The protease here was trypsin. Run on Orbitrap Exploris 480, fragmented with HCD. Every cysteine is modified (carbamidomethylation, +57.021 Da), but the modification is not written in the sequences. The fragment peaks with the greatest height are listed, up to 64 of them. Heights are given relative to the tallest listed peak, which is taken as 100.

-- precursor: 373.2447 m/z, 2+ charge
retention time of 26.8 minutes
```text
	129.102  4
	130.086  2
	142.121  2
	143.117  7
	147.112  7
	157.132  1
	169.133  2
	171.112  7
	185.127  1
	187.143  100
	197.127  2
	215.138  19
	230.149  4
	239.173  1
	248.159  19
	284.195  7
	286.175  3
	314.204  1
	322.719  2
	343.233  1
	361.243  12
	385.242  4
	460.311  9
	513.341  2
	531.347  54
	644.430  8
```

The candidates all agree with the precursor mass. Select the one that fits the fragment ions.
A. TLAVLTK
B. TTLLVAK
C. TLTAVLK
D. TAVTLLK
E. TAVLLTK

A: TLAVLTK.

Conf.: firm
Peak labels:
147.112 y1 +K
248.159 y2 +T
361.243 y3 +L
460.311 y4 +V
531.347 y5 +A
644.430 y6 +L
322.719 y6(2+)
215.138 b2 +TL
286.175 b3 +A
385.242 b4 +V
129.102 y1-H2O
130.086 y1-NH3
230.149 y2-H2O
343.233 y3-H2O
513.341 y5-H2O
314.204 y6-NH3(2+)
197.127 b2-H2O
187.143 a2
143.117 int(AV-CO)
157.132 int(LA-CO)
171.112 int(AV)
185.127 int(LA)
284.195 int(LAV)